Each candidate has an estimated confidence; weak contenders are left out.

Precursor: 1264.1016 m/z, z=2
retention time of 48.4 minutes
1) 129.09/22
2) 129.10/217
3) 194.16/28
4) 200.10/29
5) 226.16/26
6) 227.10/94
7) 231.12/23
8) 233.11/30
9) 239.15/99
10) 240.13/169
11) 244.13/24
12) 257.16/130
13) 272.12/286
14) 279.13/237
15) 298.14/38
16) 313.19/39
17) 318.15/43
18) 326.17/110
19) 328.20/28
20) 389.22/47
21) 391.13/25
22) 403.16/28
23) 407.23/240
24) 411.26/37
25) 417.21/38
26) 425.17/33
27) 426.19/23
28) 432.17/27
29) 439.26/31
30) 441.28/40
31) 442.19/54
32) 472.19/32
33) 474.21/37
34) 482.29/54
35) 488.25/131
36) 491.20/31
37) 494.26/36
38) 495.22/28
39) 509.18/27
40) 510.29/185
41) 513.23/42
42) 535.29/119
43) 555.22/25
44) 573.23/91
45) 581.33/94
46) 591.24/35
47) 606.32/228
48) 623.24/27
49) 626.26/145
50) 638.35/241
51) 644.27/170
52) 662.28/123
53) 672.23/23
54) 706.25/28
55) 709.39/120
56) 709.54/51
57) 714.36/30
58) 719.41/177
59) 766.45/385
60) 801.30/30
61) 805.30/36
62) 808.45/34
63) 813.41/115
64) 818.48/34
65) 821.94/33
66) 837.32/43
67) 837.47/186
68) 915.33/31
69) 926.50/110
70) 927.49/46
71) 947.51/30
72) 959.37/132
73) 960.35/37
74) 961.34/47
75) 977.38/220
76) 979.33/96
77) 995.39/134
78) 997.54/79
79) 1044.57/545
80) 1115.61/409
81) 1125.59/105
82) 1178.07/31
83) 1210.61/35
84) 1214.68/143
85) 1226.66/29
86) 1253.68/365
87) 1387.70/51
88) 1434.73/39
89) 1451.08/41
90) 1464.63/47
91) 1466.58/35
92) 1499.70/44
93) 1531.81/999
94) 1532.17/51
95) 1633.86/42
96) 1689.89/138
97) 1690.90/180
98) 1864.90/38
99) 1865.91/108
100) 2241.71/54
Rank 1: GDVMSTAC[Carbamidomethyl]GTP[Oxidation]GYVAPEVLAQKPY
Chance of being right: 75%
Runners-up: GDVM[Oxidation]STAC[Carbamidomethyl]GTPGYVAPEVLAQKPY (20%)
Neutral mass: 2526.189 Da
Fragment assignments for the first candidate:
244.13	a3
272.12	b3
279.13	y2
298.14	int. APE
313.19	int. LAQ
318.15	int. VMS
326.17	int. PEV
328.20	int. AQK
389.22	y3-H2O
403.16	b4
407.23	y3
439.26	int. PEVL
441.28	int. LAQK
472.19	b5-H2O
510.29	int. PEVLA
535.29	y4
573.23	b6-H2O
591.24	b6
606.32	y5
638.35	int. PEVLAQ
644.27	b7-H2O
662.28	b7
719.41	y6
818.48	y7
947.51	y8
1044.57	y9
1115.61	y10
1178.07	y22^2
1214.68	y11
1865.91	y17

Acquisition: The biological material was derived from Homo sapiens. Ions fragmented via HCD.